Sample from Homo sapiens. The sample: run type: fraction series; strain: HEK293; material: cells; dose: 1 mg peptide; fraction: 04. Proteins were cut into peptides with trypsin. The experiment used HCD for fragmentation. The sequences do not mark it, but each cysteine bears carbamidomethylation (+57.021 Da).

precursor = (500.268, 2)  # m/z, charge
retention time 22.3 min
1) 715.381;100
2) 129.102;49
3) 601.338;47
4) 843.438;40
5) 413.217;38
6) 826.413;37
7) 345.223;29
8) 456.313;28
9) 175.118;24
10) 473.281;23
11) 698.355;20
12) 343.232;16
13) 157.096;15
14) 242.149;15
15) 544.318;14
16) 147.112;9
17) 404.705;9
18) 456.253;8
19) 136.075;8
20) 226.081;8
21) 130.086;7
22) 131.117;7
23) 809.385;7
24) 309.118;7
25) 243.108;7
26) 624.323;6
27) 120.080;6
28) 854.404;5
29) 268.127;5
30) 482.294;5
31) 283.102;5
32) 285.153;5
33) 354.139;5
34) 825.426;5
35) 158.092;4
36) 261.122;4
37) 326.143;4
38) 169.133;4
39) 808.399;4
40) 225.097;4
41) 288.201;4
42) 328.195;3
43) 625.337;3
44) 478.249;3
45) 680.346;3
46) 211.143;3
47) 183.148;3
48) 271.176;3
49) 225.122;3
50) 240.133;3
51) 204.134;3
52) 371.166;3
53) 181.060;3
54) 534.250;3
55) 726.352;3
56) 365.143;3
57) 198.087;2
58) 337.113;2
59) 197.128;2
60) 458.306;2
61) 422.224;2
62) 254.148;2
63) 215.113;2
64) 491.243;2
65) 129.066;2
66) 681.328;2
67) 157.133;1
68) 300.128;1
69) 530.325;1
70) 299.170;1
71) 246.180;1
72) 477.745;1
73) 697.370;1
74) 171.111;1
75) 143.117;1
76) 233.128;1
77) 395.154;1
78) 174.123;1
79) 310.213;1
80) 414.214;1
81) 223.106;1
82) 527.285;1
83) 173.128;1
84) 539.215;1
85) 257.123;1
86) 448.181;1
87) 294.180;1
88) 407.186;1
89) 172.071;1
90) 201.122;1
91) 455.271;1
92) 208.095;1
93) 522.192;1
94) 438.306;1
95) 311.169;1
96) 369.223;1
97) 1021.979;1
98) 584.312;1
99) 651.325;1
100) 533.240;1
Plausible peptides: {"(carb)-IQNGAQGIR": "high, 99%"}
Molecular formula: C40H70N16O14
Species: Homo sapiens
Neutral mass: 998.521 Da
Peak annotations: 715.38 = y(7)+, 129.10 = a(1)+, 601.34 = y(6)+, 843.44 = y(8)+, 826.41 = y(8)-NH3+, 345.22 = y(3)+, 175.12 = y(1)+, 473.28 = y(4)+, 698.36 = y(7)-NH3+, 157.10 = b(1)+, 544.32 = y(5)+, 456.25 = y(4)-NH3+, 243.11 = int QN, 268.13 = b(2)-NH3+, 285.15 = b(2)+, 158.09 = y(1)-NH3+, 288.20 = y(2)+, 328.20 = y(3)-NH3+, 271.18 = y(2)-NH3+, 371.17 = int QNGA, 422.22 = y(8)++, 215.11 = int QN-CO, 129.07 = int GA, 300.13 = int QNG, 299.17 = int QGI, 171.11 = int GI, 143.12 = int GI-CO, 257.12 = int GAQ, 172.07 = int NG, 455.27 = y(4)-H2O+, 584.31 = y(6)-NH3+